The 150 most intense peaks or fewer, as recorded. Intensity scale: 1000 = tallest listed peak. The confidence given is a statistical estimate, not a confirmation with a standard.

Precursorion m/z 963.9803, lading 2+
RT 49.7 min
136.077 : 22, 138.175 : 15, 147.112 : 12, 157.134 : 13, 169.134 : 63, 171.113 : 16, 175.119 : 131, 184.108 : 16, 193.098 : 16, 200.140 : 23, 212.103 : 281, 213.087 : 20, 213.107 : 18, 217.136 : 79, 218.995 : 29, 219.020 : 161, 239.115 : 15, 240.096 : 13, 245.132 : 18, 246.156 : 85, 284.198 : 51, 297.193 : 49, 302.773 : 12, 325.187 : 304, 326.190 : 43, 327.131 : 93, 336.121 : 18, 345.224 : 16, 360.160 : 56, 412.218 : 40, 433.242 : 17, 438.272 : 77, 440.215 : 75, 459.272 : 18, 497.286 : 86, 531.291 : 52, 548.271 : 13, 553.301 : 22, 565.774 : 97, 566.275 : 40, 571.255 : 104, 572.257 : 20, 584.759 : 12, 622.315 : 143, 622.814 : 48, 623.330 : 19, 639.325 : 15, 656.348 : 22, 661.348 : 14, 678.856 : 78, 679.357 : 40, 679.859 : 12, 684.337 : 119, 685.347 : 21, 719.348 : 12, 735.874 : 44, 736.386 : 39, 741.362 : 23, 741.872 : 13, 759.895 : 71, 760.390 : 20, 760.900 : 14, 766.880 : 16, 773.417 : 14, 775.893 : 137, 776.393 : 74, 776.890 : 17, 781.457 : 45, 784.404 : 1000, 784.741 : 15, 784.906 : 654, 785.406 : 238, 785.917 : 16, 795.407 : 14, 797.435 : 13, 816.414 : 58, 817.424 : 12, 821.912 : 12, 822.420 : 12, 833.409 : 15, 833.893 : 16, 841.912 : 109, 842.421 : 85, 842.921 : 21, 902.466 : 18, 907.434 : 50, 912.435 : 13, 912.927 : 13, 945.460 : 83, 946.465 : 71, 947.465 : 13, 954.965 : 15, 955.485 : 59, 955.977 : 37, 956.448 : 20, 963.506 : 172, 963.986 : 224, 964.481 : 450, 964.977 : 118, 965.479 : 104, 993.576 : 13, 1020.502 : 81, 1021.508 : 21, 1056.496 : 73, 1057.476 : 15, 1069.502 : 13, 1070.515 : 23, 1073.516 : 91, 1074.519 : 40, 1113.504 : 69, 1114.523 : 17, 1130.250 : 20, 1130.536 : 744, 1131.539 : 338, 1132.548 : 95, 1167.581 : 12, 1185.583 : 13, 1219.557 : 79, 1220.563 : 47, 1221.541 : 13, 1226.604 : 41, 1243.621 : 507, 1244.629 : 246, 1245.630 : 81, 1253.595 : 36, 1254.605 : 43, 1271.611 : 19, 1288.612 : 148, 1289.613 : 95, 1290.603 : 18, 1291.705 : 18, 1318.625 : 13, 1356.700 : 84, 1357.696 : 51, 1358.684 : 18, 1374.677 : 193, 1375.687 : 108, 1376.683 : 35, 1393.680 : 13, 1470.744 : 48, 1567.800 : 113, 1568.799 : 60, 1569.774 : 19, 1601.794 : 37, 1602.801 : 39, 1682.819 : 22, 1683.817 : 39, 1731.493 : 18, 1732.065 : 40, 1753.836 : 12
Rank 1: IMDPNIIGQEH(+57.02)YNVAR
Match confidence: 70%
Neutral mass: 1925.946 Da
Fragment annotation:
- 136.077: imm Y
- 171.113: int(IG)
- 175.119: y1
- 184.108: int(PN-CO)
- 212.103: int(PN)
- 213.087: int(DP)
- 213.107: int(PN) isotope
- 217.136: a2
- 245.132: b2
- 246.156: y2
- 284.198: int(IIG)
- 325.187: int(PNI)
- 326.190: int(PNI) isotope
- 327.131: int(DPN)
- 345.224: y3
- 360.160: b3
- 438.272: int(PNII)
- 440.215: int(DPNI)
- 459.272: y4
- 565.774: y9++
- 566.275: y9++ isotope
- 571.255: b5
- 572.257: b5 isotope
- 622.315: y10++
- 622.814: y10++ isotope
- 656.348: a6
- 678.856: y11++
- 679.357: y11++ isotope
- 679.859: y11++ 2nd isotope
- 684.337: b6
- 685.347: b6 isotope
- 735.874: y12++
- 775.893: y13-NH3++
- 776.393: y13-NH3++ isotope
- 776.890: y13-NH3++ 2nd isotope
- 784.404: y13++
- 784.906: y13++ isotope
- 785.406: y13++ 2nd isotope
- 816.414: y6
- 817.424: y6 isotope
- 833.409: y14-NH3++
- 841.912: y14++
- 842.421: y14++ isotope
- 842.921: y14++ 2nd isotope
- 907.434: y15++
- 945.460: y7
- 946.465: y7 isotope
- 947.465: y7 2nd isotope
- 954.965: parent-H2O++
- 1056.496: y8-NH3
- 1073.516: y8
- 1074.519: y8 isotope
- 1113.504: y9-NH3
- 1130.536: y9
- 1131.539: y9 isotope
- 1132.548: y9 2nd isotope
- 1226.604: y10-NH3
- 1243.621: y10
- 1244.629: y10 isotope
- 1245.630: y10 2nd isotope
- 1288.612: b11-NH3
- 1289.613: b11-NH3 isotope
- 1356.700: y11
- 1357.696: y11 isotope
- 1470.744: y12
- 1567.800: y13
- 1568.799: y13 isotope
- 1682.819: y14
- 1683.817: y14 isotope

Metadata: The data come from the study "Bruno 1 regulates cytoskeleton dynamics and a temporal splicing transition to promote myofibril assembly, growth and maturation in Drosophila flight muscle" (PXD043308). The sample was taken from Drosophila melanogaster. The study examines how the CELF family RNA-binding protein Bruno 1 (Bru1) controls myofibril assembly, growth and maturation and a developmental splicing transition in Drosophila indirect flight muscle. Whole-proteome label-free mass spectrometry compared control (w1118) and bru1 mutant (bru1M2) flight muscle at 72 h after puparium formation and in 1-day adults, with 4 biological replicates per genotype, alongside mRNA-Seq. Experimental condition: material: flight muscle. Cleaved with trypsin. For these measurements the instrument was Q Exactive HF and fragmentation was done by HCD.